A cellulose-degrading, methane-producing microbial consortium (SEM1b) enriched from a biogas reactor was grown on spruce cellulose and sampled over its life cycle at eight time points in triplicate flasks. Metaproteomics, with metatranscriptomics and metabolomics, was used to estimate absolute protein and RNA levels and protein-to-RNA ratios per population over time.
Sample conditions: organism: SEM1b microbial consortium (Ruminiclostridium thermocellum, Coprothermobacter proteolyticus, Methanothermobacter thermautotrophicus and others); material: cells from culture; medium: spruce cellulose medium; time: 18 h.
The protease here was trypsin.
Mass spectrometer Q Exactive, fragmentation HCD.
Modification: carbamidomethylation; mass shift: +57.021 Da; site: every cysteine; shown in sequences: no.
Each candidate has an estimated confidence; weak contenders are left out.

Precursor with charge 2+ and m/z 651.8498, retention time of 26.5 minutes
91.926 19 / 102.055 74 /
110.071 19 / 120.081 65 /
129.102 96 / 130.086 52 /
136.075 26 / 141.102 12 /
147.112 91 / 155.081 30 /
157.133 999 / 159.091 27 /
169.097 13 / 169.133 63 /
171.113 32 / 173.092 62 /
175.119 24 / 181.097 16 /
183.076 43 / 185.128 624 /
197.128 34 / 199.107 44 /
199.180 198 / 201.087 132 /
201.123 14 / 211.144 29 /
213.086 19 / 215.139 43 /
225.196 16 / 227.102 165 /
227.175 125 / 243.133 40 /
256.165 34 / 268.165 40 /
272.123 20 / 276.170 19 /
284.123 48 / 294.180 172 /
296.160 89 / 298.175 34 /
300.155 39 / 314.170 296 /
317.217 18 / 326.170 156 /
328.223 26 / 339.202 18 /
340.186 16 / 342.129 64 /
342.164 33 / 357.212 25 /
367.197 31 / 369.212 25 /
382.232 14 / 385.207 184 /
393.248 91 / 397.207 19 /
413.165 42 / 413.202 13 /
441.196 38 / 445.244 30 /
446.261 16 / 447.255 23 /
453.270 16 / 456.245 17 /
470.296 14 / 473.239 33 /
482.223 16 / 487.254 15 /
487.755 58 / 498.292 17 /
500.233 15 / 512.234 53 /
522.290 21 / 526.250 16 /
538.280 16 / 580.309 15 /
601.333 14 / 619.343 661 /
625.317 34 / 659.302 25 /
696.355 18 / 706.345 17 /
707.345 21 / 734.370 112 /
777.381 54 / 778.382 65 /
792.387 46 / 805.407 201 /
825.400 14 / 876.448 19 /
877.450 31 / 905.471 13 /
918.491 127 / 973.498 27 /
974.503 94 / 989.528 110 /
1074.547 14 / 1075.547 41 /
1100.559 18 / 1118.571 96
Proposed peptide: AIEALADPEVFK (confidence 99%)
PTMs: none
Formula: C60H95N13O19
Bond coverage: 10 of 11
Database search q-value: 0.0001
Species: Acetivibrio thermocellus
Observed mass: 1301.685 Da
Order not fixed by the main ion series: A1-I2
Peaks accounted for: 157.13 [a2] | 619.34 [y5] | 185.13 [b2] | 314.17 [b3] | 805.41 [y7] | 385.21 [b4] | 294.18 [y2] | 227.10 [PE internal] | 326.17 [PEV internal] | 201.09 [EA internal] | 918.49 [y8] | 734.37 [y6] | 989.53 [y9] | 129.10 [y1-H2O] | 1118.57 [y10] | 147.11 [y1] | 393.25 [y3] | 296.16 [b3-H2O] | 102.06 [immonium E] | 120.08 [immonium F] | 342.13 [DPE internal] | 173.09 [EA-CO internal] | 130.09 [y1-NH3] | 284.12 [ADP internal] | 199.11 [PE-CO internal] | 183.08 [EA-H2O internal] | 215.14 [IE-CO internal] | 413.17 [ADPE internal] | 243.13 [IE internal] | 300.16 [LAD internal] | 441.20 [DPEV internal] | 256.17 [ALA internal] | 473.24 [PEVF internal] | 367.20 [b4-H2O] | 357.21 [a4] | 522.29 [y4] | 397.21 [LADP internal] | 276.17 [y2-H2O] | 213.09 [DP internal] | 1100.56 [y10-H2O] | 498.29 [b5] | 601.33 [y5-H2O] | 470.30 [a5]
Probable second peptide in the scan: LITPVAMEEGLK, 2+, precursor 650.86. Ions: 227.18 [b2] | 317.22 [y3] | 328.22 [b3] | 446.26 [y4] | 706.35 [y6] | 777.38 [y7] | 876.45 [y8] | 973.50 [y9] | 1074.55 [y10]